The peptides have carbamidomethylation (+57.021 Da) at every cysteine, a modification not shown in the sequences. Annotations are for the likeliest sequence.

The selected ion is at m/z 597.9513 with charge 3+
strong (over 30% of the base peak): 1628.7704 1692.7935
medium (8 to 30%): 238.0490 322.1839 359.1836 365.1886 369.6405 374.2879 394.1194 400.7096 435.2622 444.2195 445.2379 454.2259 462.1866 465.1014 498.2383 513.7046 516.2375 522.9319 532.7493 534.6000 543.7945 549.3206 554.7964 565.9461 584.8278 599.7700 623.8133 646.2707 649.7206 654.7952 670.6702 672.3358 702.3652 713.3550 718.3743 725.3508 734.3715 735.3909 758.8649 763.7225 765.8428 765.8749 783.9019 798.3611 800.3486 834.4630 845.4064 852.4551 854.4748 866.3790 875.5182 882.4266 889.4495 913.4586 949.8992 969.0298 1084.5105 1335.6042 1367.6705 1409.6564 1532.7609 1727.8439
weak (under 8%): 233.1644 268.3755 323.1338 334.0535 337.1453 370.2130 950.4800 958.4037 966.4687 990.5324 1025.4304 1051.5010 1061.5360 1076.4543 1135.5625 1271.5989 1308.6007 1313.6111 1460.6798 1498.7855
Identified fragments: 1628.77 y13-CH4SO, 1692.79 y13, 735.39 y5, 1084.51 y8, 1335.60 y10, 718.37 y5-NH3, 882.43 y6, 599.77 y9²⁺, 798.36 y12²⁺, 322.18 y2, 1271.60 y10-CH4SO
Sequence: VPM[Oxidation]IHNMAM[Oxidation]HYLFR (fairly high, 95%)
Molecular formula: C80H122N22O19S3 | Share of listed intensity explained: 28% | Backbone bonds with an ion: 8 of 13 | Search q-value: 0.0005 | Protein: Alpha-1-antitrypsin 1-6 (Serpina1f, Q9DCQ7) | Precursor neutral mass: 1790.832 Da | Order not fixed by the main ion series: M3-I4, M7-A8, H10-L12, F13-R14

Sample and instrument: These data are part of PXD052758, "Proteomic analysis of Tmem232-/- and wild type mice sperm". The sample derives from Mus musculus. Experimental condition: material: sperm from caudal epididymis; time: 8 weeks old; multiplexed genotypes: Tmem232 knockout and wild type. For digestion, trypsin was used. Mass spectrometer used: timsTOF Pro. Charge deconvolution was applied to those fragments whose charge was readable.